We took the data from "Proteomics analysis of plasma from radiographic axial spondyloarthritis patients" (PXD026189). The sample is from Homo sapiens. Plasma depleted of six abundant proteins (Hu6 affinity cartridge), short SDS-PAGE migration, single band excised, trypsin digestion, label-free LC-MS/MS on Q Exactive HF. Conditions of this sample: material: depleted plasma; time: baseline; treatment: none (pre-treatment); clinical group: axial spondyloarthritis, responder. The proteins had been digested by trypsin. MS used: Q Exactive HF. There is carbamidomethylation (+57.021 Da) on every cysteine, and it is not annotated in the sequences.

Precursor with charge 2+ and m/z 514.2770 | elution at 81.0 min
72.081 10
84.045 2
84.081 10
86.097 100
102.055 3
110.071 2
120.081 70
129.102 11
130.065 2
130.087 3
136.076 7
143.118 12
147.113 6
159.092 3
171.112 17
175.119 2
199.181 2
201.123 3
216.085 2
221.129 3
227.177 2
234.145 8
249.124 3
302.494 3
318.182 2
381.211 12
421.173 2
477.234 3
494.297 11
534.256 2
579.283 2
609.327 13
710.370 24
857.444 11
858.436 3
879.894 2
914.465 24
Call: LGFTDLFSK
Probability correct: 0.99
Modified residues: none; Mass error: +0.8 ppm; Explained intensity: 88%; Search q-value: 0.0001; Source protein: Kallistatin (SERPINA4, P29622); Residues whose order the peaks leave open: none
Interpreted peaks:
72.081 10 ?
84.045 2 ?
84.081 10 Imm-K-NH3
86.097 100 Imm-L/I
102.055 3 ?
110.071 2 ?
120.081 70 Imm-F
129.102 11 y1-H2O
130.065 2 ?
130.087 3 y1-NH3
136.076 7 ?
143.118 12 a2
147.113 6 y1
159.092 3 ?
171.112 17 b2
175.119 2 ?
199.181 2 ?
201.123 3 ?
216.085 2 ?
221.129 3 int FT-CO
227.177 2 ?
234.145 8 y2
249.124 3 int FT
302.494 3 ?
318.182 2 b3
381.211 12 y3
421.173 2 int GFTD
477.234 3 int FTDL
494.297 11 y4
534.256 2 b5
579.283 2 ?
609.327 13 y5
710.370 24 y6
857.444 11 y7
858.436 3 ?
879.894 2 ?
914.465 24 y8